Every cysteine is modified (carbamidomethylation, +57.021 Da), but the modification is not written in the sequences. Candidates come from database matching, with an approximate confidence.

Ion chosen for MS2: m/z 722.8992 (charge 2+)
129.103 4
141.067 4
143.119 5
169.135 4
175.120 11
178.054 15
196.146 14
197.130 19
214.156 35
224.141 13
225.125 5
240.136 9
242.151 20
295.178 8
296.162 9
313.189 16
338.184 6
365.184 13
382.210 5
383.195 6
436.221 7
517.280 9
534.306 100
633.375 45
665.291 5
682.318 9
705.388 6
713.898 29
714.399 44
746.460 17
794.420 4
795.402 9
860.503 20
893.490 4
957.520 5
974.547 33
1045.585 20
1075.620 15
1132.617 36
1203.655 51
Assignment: QLASANNIVPVYR (firm, 99%)
Modified residues: none
Chemical formula: C64H105N19O19
Calculated monoisotopic mass: 1443.7834 Da
Explained intensity: 86%
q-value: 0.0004
Source protein: Anthranilate synthase component 1 (trpE, Q1PZV4)
Residues: 13-25
Order not fixed by the main ion series: Q1-L2, P10-V11
Peak identities:
y1	175.120
y2	338.184
y4	534.306
y5	633.375
y6	746.460
y7	860.503
y8	974.547
y9	1045.585
y10	1132.617
y11	1203.655
b2	242.151
b3	313.189
y4-NH3	517.280
y8-NH3	957.520
b2-H2O	224.141
b2-NH3	225.125
b3-H2O	295.178
b3-NH3	296.162
b4-H2O	382.210
b4-NH3	383.195
b7-NH3	682.318
b8-H2O	794.420
b8-NH3	795.402
b9-H2O	893.490
a2	214.156
p-H2O²⁺	713.898
internal VP-CO	169.135
internal VP	197.130
p-H2O²⁺ M+1	714.399

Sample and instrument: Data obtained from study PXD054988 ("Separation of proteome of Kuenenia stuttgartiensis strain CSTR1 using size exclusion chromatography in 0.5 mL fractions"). The analysed material came from Candidatus Kuenenia stuttgartensis. Conditions of this sample: run type: fraction series; strain: CSTR1; material: cell extract; extract: size exclusion fraction F18 (0.5 mL); fraction: F18. The protein sample was treated with trypsin for digestion. Spectra were acquired by HCD fragmentation; the instrument was Orbitrap Fusion.